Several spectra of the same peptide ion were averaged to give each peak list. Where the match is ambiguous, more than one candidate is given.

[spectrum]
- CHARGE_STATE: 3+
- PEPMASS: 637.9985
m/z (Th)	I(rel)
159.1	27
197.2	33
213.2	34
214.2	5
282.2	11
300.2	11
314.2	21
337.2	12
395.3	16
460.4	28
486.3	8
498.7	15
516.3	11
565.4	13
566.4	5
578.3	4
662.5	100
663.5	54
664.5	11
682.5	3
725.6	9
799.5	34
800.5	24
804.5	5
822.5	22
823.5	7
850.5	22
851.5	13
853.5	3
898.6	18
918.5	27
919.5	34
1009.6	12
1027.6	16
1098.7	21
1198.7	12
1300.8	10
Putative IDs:
  ELGTPDTTAQVHPGLFTK - 0.90
Modifications: none
Formula: C85H134N22O28
Share of listed intensity explained: 42%
Bond coverage: 7 of 17
From protein: D-amino-acid oxidase (DAO, C0PBF8)
Position in protein: 132-149
Taxon: Zea mays
Order not shown by the fragments: E1-G3, T4-T7, T8-Q10, G14-L15, F16-K18
Matched peaks:
  282.2 b3-H2O
  300.2 b3
  337.2 y9-H2O(3+) or y9-NH3(3+)
  395.3 y3
  565.4 y5
  566.4 y5 M+1
  662.5 y6
  663.5 y6 M+1
  799.5 y7
  898.6 y8
  1009.6 y9-NH3
  1198.7 y11

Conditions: The sample was taken from Zea mays. MS/MS fragmentation: HCD. MS2 resolution: low (0.5 m/z tolerance).